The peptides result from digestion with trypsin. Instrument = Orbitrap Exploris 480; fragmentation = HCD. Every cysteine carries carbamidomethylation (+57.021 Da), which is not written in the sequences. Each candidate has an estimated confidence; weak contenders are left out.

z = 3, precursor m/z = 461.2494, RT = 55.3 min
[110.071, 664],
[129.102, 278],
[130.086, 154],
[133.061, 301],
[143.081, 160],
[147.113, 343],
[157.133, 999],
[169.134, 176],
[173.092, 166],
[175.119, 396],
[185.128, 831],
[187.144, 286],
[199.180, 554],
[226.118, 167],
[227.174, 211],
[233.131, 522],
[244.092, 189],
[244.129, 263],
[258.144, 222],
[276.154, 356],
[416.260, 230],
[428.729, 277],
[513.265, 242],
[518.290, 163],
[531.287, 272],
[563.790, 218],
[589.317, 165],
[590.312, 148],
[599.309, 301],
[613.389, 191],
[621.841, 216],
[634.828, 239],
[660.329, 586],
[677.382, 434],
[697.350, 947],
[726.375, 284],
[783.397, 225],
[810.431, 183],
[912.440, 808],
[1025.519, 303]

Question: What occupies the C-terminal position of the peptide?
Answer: Lysine, written K.

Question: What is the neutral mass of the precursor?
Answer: Result 1380.726 Da; calc: (m/z − 1.00728) × 3.

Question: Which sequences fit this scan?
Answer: IAATLGEHALEEK, 99%

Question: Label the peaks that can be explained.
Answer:
* 110.07 = imm H
* 129.10 = y1-H2O+
* 130.09 = y1-NH3+
* 143.08 = int(AA)
* 147.11 = y1+
* 157.13 = a2+
* 173.09 = int(AT)
* 185.13 = b2+
* 226.12 = int(AAT-H2O)
* 244.13 = int(AAT)
* 258.14 = y2-H2O+
* 276.15 = y2+
* 513.27 = y9++
* 563.79 = y10++
* 589.32 = y5+
* 599.31 = y11++
* 634.83 = y12++
* 726.38 = y6+
* 912.44 = y8+
* 1025.52 = y9+

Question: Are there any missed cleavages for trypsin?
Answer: Missed sites: 0.

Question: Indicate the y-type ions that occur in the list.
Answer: y1, y2, y5, y6, y8, y9, y10, y11 and y12.

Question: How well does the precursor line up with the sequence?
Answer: The deviation from the calculated m/z of 461.2489 is +1.1 ppm.